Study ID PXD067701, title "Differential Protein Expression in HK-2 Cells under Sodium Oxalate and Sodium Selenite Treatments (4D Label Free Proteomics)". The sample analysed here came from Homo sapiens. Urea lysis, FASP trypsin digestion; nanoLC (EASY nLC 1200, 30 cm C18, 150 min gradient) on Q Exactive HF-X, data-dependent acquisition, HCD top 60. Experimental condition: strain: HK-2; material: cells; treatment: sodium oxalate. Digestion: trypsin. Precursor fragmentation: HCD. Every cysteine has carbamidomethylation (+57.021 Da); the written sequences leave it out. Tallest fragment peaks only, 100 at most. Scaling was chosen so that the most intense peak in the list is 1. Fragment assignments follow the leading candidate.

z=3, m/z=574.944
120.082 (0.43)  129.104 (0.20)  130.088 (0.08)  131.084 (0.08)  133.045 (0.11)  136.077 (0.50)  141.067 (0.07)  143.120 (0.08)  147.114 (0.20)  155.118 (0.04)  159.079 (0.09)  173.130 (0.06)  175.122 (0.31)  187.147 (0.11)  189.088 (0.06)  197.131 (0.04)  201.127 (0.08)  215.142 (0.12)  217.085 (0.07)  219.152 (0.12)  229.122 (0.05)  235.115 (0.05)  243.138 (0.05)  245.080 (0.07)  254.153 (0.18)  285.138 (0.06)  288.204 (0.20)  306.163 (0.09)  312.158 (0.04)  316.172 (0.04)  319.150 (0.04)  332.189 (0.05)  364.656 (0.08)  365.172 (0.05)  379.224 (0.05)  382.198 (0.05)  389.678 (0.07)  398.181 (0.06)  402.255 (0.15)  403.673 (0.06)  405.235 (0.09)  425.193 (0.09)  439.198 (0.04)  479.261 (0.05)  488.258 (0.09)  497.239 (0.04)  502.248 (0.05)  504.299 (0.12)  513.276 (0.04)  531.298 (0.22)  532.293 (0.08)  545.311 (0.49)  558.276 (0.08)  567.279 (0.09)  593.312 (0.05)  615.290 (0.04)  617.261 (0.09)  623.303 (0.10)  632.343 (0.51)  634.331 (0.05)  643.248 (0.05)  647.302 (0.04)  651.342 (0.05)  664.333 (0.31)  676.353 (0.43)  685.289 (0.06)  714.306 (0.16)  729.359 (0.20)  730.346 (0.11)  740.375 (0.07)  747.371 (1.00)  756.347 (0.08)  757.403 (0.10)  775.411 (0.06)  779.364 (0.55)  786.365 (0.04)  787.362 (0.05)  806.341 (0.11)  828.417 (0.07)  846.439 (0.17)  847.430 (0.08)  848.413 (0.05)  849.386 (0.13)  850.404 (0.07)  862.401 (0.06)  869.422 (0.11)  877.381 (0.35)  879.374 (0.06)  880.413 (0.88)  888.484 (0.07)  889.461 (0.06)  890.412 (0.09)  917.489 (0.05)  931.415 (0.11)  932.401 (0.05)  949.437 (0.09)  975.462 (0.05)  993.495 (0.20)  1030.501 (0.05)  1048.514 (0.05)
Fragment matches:
- 175.122: y1 +R
- 288.204: y2 +I
- 402.255: y3 +N
- 531.298: y4 +E
- 632.343: y5 +T
- 747.371: y6 +D
- 846.439: y7 +V
- 917.489: y8 +A
- 398.181: b3 +YPH
- 806.341: b6 +FTC
- 403.673: b6(2+)
- 877.381: b7 +A
- 439.198: b7(2+)
- 513.276: y4-H2O
- 729.359: y6-H2O
- 730.346: y6-NH3
- 828.417: y7-H2O
- 849.386: a7
- 714.306: internal PHFTCA
- 120.082: immonium F
- 133.045: immonium C(cam)
- 136.077: immonium Y
Top hit: YPHFTCAVDTENIR (0.99)
Elemental formula: C75H111N21O24S
Monoisotopic mass: 1721.7832 Da
Backbone bonds with an ion: 9 of 13
Termini: one end was not made by the enzyme
Residues whose order the peaks leave open: Y1-H3, F4-C6